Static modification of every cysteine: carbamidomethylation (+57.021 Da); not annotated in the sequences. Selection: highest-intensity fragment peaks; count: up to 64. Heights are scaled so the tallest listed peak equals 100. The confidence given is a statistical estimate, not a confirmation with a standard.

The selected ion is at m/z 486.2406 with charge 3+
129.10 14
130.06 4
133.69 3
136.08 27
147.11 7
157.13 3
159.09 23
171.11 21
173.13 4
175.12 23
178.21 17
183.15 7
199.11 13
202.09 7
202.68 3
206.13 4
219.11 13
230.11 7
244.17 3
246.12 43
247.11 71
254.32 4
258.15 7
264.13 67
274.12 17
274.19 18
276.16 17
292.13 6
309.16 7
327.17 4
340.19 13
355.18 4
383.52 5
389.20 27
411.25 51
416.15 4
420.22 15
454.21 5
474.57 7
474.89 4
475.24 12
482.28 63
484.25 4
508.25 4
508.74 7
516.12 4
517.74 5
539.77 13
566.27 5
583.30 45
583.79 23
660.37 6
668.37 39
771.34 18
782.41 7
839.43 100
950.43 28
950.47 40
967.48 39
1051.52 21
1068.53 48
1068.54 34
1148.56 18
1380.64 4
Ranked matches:
1. QYPTQGNWAHVR, 99%
Modifications: none
Elemental formula: C65H93N21O18
Monoisotopic mass: 1455.7007 Da
Error: -0.5 ppm
Explained intensity: 62%
Bonds covered: 10 of 11
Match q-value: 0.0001
Measured neutral mass: 1455.700 Da
Order not fixed by the main ion series: Q1-Y2
Ion assignments:
mz,ion
136.08,Y immonium
159.09,W immonium
171.11,PT-28 internal
175.12,y1
199.11,PT internal
206.13,y3^2+
230.11,TQ internal
264.13,a2
274.12,b2-18
274.19,y2
292.13,b2
309.16,PTQ-18 internal
327.17,PTQ internal
411.25,y3
420.22,y7^2+
482.28,y4
484.25,y8^2+
583.30,y10^2+
668.37,y5
771.34,b7-18
782.41,y6
839.43,y7
950.47,y8-17
967.48,y8
1051.52,y9-17
1068.54,y9
1148.56,y10-17

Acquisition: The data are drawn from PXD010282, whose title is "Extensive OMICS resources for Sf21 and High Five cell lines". The study's record names Spodoptera frugiperda and Trichoplusia ni. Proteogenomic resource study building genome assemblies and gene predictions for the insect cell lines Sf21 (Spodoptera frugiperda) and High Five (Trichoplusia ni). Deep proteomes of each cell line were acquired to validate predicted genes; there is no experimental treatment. Sample conditions: strain: High Five; material: cells; extract: tryptic peptides, high pH reversed-phase prefractionated; method: MaxQuant Andromeda peak list, HCD FTMS. Cleaved with trypsin. The software merged each recognised isotope cluster into one peak at charge 1.